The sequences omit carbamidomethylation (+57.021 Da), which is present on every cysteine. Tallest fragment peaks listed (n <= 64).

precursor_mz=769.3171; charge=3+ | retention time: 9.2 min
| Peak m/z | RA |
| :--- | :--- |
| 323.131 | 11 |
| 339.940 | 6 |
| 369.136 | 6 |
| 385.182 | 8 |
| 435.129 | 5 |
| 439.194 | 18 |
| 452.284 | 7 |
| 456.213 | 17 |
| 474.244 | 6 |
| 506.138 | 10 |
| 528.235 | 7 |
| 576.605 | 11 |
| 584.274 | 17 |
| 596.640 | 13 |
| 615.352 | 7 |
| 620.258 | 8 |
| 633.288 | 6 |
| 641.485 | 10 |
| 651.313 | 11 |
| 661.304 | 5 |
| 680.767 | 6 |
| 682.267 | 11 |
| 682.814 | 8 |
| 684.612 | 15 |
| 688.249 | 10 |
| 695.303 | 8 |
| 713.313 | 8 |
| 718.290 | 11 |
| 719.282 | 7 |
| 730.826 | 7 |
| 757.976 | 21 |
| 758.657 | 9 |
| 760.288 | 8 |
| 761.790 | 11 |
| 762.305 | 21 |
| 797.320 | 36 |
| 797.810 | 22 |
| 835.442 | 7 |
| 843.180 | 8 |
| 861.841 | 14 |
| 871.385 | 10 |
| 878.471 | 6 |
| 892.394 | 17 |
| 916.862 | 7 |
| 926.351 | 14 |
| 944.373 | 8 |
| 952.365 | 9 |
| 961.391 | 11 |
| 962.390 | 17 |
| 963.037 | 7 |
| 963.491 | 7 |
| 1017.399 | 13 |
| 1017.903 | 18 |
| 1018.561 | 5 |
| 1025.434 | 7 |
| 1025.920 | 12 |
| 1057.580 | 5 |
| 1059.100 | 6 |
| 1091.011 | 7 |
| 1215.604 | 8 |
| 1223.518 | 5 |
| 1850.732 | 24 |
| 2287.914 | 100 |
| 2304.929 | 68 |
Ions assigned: 385.18: b3, 439.19: b4-17, 456.21: b4, 584.27: b5, 695.30: b6-18, 713.31: b6, 761.79: y13^2+, 797.32: y14^2+, 861.84: y15^2+, 871.39: y8, 916.86: y16-18^2+, 952.37: y17-18^2+, 961.39: y17^2+, 1025.43: y18^2+, 1850.73: y16
Top candidate: QQQAQEAYDEDEDMHGGAQR
Confidence: 0.90
PTMs: none | Chemical formula: C91H136N30O39S | Theoretical neutral mass: 2304.9302 Da | Precursor error: -0.3 ppm | Intensity explained: 25% | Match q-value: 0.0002 | Measured neutral mass: 2304.929 Da | Residues the ladder does not order: Y8-E12, D13-R20

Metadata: Sampled organism(s): Nicotiana benthamiana. The study searches for host protein partners of the beet necrotic yellow vein virus silencing suppressor p14 in Nicotiana benthamiana leaves. Partners were captured by anti-Flag immunoprecipitation of transiently expressed Flag-p14 (against untagged p14) and by TurboID proximity labelling of TurboID-EYFP-p14 (against TurboID-EYFP), three biological replicates per construct, followed by LC-MS/MS. Recorded for this sample: material: leaf; treatment: TurboID-EYFP-p14 (bait); extract: streptavidin enrichment of biotinylated proteins; dose: 200 µM biotin; time: 40 h post-infiltration plus 6 h biotin; method: timsTOF Pro 2, DDA. The enzyme used for digestion was trypsin.